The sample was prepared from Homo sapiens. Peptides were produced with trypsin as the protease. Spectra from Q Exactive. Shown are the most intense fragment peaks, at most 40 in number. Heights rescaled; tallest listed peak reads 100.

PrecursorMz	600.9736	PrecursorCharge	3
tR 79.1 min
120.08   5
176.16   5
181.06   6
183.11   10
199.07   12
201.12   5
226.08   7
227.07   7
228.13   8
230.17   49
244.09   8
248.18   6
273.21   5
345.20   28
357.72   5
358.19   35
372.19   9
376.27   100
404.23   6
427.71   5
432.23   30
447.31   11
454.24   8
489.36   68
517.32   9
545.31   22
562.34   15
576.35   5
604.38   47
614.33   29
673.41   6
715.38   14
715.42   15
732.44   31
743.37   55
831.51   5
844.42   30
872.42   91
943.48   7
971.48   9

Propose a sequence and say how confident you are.
[TMT6plex]-DSLS[Phospho]EEVQDLK[TMT6plex] (99%)

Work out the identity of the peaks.
183.11 -> internal SL-H2O | 201.12 -> internal SL | 228.13 -> internal VQ | 230.17 -> cleaved tag | 244.09 -> internal QD | 345.20 -> b1 | 357.72 -> y4-H2O²⁺ | 376.27 -> y1 | 404.23 -> a2 | 432.23 -> b2 | 489.36 -> y2 | 517.32 -> a3 | 545.31 -> b3 | 604.38 -> y3 | 614.33 -> b4-H3PO4 | 715.42 -> y4-NH3 | 732.44 -> y4 | 743.37 -> b5-H3PO4 | 831.51 -> y5 | 872.42 -> b6-H3PO4 | 971.48 -> b7-H3PO4

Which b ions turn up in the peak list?
b1, b2 and b3.

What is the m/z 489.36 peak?
m/z 489.36 is labelled y2, which refers to the last 2 residues (LK), charge 1+.

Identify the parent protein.
Golgin subfamily B member 1 (GOLGB1, Q14789), residues 1750 to 1760.

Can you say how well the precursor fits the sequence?
That is an error of +1.7 ppm, since the calculated m/z is 600.9726.